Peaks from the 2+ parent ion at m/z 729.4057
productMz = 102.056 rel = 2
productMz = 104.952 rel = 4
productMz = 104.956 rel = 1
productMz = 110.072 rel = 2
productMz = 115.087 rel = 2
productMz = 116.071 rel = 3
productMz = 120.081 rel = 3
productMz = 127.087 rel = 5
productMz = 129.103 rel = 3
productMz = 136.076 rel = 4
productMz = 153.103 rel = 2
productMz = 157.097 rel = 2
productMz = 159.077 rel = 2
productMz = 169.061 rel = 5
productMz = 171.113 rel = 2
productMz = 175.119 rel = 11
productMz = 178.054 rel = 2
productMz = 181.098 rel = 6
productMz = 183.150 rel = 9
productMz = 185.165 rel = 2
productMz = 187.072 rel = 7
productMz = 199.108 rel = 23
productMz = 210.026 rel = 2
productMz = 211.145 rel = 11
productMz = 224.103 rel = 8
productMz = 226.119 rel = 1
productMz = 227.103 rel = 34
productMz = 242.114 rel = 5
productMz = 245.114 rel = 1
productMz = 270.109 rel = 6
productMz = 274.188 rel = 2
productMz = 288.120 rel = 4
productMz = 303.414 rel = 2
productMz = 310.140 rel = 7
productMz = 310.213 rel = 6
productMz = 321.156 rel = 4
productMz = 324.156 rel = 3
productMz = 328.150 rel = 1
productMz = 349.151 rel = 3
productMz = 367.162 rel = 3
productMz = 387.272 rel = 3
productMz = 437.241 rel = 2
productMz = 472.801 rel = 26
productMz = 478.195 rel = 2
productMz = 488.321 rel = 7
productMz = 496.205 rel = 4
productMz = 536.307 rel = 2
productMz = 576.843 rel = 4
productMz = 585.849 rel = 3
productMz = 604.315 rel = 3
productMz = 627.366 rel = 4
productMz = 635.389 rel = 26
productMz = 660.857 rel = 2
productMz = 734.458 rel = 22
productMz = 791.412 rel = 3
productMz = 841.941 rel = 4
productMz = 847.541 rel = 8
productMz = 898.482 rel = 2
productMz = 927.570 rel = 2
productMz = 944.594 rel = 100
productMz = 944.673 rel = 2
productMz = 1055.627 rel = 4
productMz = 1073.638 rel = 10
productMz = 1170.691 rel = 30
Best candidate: EGTPEPLVFTLVR
Match probability: 99%
Mods: none | Chemical formula: C67H108N16O20 | Bond coverage: 11 of 12 | From protein: Carboxy-terminal-processing protease (ctpA, A0A0S4L0D6) | Protein positions: 173-185 | Observed mass: 1456.797 Da
Fragment matches:
productMz = 102.056 rel = 2 id = a1
productMz = 104.952 rel = 4 id = ?
productMz = 104.956 rel = 1 id = ?
productMz = 110.072 rel = 2 id = ?
productMz = 115.087 rel = 2 id = ?
productMz = 116.071 rel = 3 id = ?
productMz = 120.081 rel = 3 id = imm F
productMz = 127.087 rel = 5 id = ?
productMz = 129.103 rel = 3 id = ?
productMz = 136.076 rel = 4 id = ?
productMz = 153.103 rel = 2 id = ?
productMz = 157.097 rel = 2 id = ?
productMz = 159.077 rel = 2 id = a2
productMz = 169.061 rel = 5 id = b2-H2O
productMz = 171.113 rel = 2 id = internal TP-CO
productMz = 175.119 rel = 11 id = y1
productMz = 178.054 rel = 2 id = ?
productMz = 181.098 rel = 6 id = internal TP-H2O
productMz = 183.150 rel = 9 id = internal PL-CO
productMz = 185.165 rel = 2 id = ?
productMz = 187.072 rel = 7 id = b2
productMz = 199.108 rel = 23 id = internal TP
productMz = 210.026 rel = 2 id = ?
productMz = 211.145 rel = 11 id = internal PL
productMz = 224.103 rel = 8 id = ?
productMz = 226.119 rel = 1 id = ?
productMz = 227.103 rel = 34 id = internal PE
productMz = 242.114 rel = 5 id = ?
productMz = 245.114 rel = 1 id = ?
productMz = 270.109 rel = 6 id = b3-H2O
productMz = 274.188 rel = 2 id = y2
productMz = 288.120 rel = 4 id = b3
productMz = 303.414 rel = 2 id = ?
productMz = 310.140 rel = 7 id = internal TPE-H2O
productMz = 310.213 rel = 6 id = internal PLV
productMz = 321.156 rel = 4 id = ?
productMz = 324.156 rel = 3 id = internal PEP
productMz = 328.150 rel = 1 id = internal TPE
productMz = 349.151 rel = 3 id = ?
productMz = 367.162 rel = 3 id = b4-H2O
productMz = 387.272 rel = 3 id = y3
productMz = 437.241 rel = 2 id = internal PEPL
productMz = 472.801 rel = 26 id = y8++
productMz = 478.195 rel = 2 id = ?
productMz = 488.321 rel = 7 id = y4
productMz = 496.205 rel = 4 id = b5-H2O
productMz = 536.307 rel = 2 id = internal PEPLV
productMz = 576.843 rel = 4 id = y10-H2O++
productMz = 585.849 rel = 3 id = y10++
productMz = 604.315 rel = 3 id = ?
productMz = 627.366 rel = 4 id = y11-H2O++
productMz = 635.389 rel = 26 id = y5
productMz = 660.857 rel = 2 id = ?
productMz = 734.458 rel = 22 id = y6
productMz = 791.412 rel = 3 id = ?
productMz = 841.941 rel = 4 id = ?
productMz = 847.541 rel = 8 id = y7
productMz = 898.482 rel = 2 id = ?
productMz = 927.570 rel = 2 id = y8-NH3
productMz = 944.594 rel = 100 id = y8
productMz = 944.673 rel = 2 id = ?
productMz = 1055.627 rel = 4 id = y9-H2O
productMz = 1073.638 rel = 10 id = y9
productMz = 1170.691 rel = 30 id = y10

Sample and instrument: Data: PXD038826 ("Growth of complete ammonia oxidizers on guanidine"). Sample from Candidatus Nitrospira inopinata. Cells lysed in urea/thiourea, reduced with DTT, alkylated with iodoacetamide, trypsin digested, desalted on C18 ZipTips; nanoLC-MS on Q Exactive HF, Orbitrap MS 350-1550 m/z at 120,000 resolution. Protein cleavage by trypsin. Peptides were fragmented with HCD and the spectra were recorded on Q Exactive HF.